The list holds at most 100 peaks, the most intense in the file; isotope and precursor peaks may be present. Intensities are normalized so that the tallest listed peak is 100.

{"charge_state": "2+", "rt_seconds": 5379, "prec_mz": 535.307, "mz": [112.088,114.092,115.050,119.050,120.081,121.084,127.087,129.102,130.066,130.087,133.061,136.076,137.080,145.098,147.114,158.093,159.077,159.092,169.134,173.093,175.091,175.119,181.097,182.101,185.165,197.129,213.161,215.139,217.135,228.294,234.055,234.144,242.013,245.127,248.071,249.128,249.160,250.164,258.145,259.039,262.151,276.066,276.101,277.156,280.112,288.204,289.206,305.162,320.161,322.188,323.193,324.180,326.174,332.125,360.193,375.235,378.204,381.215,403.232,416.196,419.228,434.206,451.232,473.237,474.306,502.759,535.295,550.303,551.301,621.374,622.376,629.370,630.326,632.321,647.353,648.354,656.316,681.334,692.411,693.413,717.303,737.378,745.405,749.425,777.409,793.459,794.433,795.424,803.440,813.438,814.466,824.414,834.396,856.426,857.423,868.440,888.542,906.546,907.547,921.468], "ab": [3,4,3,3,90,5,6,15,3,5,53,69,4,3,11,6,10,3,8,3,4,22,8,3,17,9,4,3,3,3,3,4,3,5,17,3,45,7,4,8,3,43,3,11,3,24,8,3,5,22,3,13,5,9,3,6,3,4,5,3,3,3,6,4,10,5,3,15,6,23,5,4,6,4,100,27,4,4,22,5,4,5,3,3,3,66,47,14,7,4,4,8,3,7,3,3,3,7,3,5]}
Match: YLTAFVLSR (99%)
PTMs: none
Intensity explained: 39%
Backbone bonds with an ion: 8 of 8
Stretches of unproven order: none
Peak identities: 175.119 [y1]; 262.151 [y2]; 375.235 [y3]; 474.306 [y4]; 621.374 [y5]; 692.411 [y6]; 793.459 [y7]; 906.546 [y8]; 277.156 [b2]; 378.204 [b3]; 158.093 [y1-17]; 245.127 [y2-17]; 360.193 [b3-18]; 249.160 [a2]; 320.161 [int. TAF]; 419.228 [int. TAFV]; 112.088 [imm(R-17)]; 120.081 [imm(F)]; 136.076 [imm(Y)]; 121.084 [imm(F) M+1]; 137.080 [imm(Y) M+1]; 250.164 [a2 M+1]; 622.376 [y5 M+1]; 693.413 [y6 M+1]; 907.547 [y8 M+1]

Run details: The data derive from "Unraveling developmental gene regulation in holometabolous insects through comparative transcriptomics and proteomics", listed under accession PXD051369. This one is from Bombyx mori. Conditions of this sample: material: whole animal; time: pupa, day 3 post-pupation; stage: pupa. The protease here was trypsin. Acquisition: HCD on Orbitrap Exploris 480.